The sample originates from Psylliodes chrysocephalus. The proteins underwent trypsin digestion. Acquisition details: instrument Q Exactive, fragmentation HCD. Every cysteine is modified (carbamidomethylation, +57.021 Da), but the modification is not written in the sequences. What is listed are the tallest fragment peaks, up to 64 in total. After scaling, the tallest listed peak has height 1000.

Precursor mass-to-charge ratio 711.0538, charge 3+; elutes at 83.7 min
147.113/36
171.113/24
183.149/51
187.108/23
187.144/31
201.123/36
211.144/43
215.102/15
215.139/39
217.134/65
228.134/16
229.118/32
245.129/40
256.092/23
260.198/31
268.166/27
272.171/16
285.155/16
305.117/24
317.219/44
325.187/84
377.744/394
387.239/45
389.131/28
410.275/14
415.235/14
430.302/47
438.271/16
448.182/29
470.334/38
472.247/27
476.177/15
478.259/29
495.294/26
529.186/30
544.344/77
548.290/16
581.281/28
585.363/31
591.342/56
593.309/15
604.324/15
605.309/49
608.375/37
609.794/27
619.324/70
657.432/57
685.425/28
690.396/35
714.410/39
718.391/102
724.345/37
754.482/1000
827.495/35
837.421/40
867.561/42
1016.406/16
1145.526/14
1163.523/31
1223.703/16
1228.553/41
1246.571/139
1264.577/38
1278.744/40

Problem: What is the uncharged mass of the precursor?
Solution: 2130.140 Da, the result of (m/z minus 1.00728) times 3.

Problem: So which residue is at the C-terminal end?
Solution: K (lysine).

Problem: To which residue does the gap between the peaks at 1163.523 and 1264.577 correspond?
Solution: Gap: 101.054 | Match: threonine (T) | Residue mass: 101.048

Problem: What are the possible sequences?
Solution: LGPFGFVGTDDGTIPLNLGLK (near certain)

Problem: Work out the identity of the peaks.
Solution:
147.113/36 y1
171.113/24 b2
183.149/51 internal IP-CO
187.108/23 none
187.144/31 internal TI-CO
201.123/36 none
211.144/43 internal IP
215.102/15 none
215.139/39 internal TI
217.134/65 internal PF-CO
228.134/16 internal LN
229.118/32 none
245.129/40 internal PF
256.092/23 none
260.198/31 y2
268.166/27 b3
272.171/16 none
285.155/16 internal NLG
305.117/24 none
317.219/44 y3
325.187/84 internal PLN
377.744/394 y7++
387.239/45 a4
389.131/28 internal GTDD
410.275/14 none
415.235/14 b4
430.302/47 y4
438.271/16 internal IPLN
448.182/29 none
470.334/38 none
472.247/27 none
476.177/15 none
478.259/29 none
495.294/26 internal PLNLG
529.186/30 none
544.344/77 y5
548.290/16 internal PFGFV
581.281/28 none
585.363/31 none
591.342/56 none
593.309/15 none
604.324/15 none
605.309/49 internal PFGFVG
608.375/37 internal PLNLGL
609.794/27 none
619.324/70 b6
657.432/57 y6
685.425/28 none
690.396/35 a7
714.410/39 none
718.391/102 b7
724.345/37 none
754.482/1000 y7
827.495/35 none
837.421/40 none
867.561/42 y8
1016.406/16 none
1145.526/14 b12-H2O
1163.523/31 b12
1223.703/16 none
1228.553/41 none
1246.571/139 b13-H2O
1264.577/38 b13
1278.744/40 none

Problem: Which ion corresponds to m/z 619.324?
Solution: The ion observed at m/z 619.324 is b6. It represents the first 6 residues (LGPFGF), charge 1+.

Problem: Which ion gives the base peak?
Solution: m/z 754.482 = y7; the last 7 residues (PLNLGLK), charge 1+.

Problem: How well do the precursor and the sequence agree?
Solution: The calculated value is m/z 711.0526, and the resulting error is +1.6 ppm.

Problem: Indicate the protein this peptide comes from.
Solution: Carboxylic ester hydrolase (PSYICH_LOCUS13984, A0A9P0D9K3), residues 160 to 180.